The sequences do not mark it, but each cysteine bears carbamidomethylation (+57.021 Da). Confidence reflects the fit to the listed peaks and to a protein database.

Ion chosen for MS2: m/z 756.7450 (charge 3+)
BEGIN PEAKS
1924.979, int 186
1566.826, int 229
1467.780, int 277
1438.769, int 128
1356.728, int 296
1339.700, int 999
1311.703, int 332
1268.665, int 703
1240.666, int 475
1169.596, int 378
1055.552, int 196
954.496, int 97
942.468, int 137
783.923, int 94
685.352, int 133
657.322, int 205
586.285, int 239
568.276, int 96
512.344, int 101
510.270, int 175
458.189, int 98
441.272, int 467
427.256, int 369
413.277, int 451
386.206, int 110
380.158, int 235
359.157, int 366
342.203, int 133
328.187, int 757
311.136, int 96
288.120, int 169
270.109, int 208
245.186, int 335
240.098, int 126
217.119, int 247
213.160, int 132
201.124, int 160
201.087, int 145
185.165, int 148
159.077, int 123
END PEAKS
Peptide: ASEAVQAERINVAKGEAEAVIL (confidence 0.99)
PTMs: none
Molecular formula: C97H166N28O34
Monoisotopic mass: 2267.2121 Da
Backbone bonds with an ion: 12 of 21
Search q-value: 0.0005
Measured neutral mass: 2267.213 Da
Order taken from the database: A1-S2, V5-Q6, E8-R9, K14-A19
Interpreted peaks: 1339.700 -> b13, 1268.665 -> b12, 1240.666 -> a12, 1169.596 -> b11, 359.157 -> b4, 245.186 -> y2, 1311.703 -> a13, 586.285 -> b6, 270.109 -> b3-H2O, 657.322 -> b7, 1055.552 -> b10, 1924.979 -> b19, 288.120 -> b3, 185.165 -> internal-VI-CO, 201.087 -> internal-EA, 942.468 -> b9, 213.160 -> internal-VI, 159.077 -> b2, 386.206 -> internal-AKGE, 568.276 -> b6-H2O

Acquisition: The sample under study is from Caenorhabditis elegans. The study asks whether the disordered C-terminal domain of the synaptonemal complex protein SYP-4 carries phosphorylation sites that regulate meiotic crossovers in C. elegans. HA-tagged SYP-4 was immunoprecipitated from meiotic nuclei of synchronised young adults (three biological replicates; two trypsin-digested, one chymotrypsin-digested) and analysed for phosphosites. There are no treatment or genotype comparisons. Sample conditions: strain: syp-4::ha(ie29); gfp::cosa-1(meIs8); genotype: HA-tagged SYP-4, GFP-tagged COSA-1; material: meiotic nuclei from germline; time: young adult (48 hours after L1); medium: peptone-enriched nematode growth medium with E. coli OP50; treatment: bait: anti-HA antibody (SYP-4::HA); extract: anti-HA immunoprecipitation, in-gel digestion. Peptides were generated by digestion with chymotrypsin.